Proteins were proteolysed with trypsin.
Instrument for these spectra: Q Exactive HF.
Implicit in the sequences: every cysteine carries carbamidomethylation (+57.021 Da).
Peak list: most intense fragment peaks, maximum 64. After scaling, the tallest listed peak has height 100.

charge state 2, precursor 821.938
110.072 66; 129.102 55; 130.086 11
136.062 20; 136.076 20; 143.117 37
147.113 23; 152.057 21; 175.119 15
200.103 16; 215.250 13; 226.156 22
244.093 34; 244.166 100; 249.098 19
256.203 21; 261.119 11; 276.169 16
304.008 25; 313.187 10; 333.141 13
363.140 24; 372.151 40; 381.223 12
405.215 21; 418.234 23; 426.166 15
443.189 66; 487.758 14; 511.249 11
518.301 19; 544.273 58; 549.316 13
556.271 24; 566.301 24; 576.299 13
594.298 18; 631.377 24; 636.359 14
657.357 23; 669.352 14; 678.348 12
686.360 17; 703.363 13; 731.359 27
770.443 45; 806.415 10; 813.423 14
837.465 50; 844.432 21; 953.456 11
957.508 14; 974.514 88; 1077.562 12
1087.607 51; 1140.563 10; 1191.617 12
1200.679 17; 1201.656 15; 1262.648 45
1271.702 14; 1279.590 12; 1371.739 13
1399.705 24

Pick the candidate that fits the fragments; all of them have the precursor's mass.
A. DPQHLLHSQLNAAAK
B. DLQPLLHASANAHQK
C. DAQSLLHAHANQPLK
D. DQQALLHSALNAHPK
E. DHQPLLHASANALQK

Best fit: D

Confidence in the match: secure, 99%
Marked peaks: 110.072 -> imm H, 129.102 -> y1-H2O, 130.086 -> y1-NH3, 147.113 -> y1, 200.103 -> internal QA, 226.156 -> y2-H2O, 244.093 -> b2, 244.166 -> y2, 313.187 -> internal QAL, 372.151 -> b3, 381.223 -> y3, 426.166 -> b4-NH3, 443.189 -> b4, 487.758 -> y9^2, 556.271 -> b5, 566.301 -> y5, 636.359 -> y12^2, 669.352 -> b6, 806.415 -> b7, 813.423 -> parent-NH3^2, 837.465 -> y8, 957.508 -> y9-NH3, 974.514 -> y9, 1077.562 -> b10, 1087.607 -> y10, 1191.617 -> b11, 1200.679 -> y11, 1262.648 -> b12, 1271.702 -> y12, 1399.705 -> b13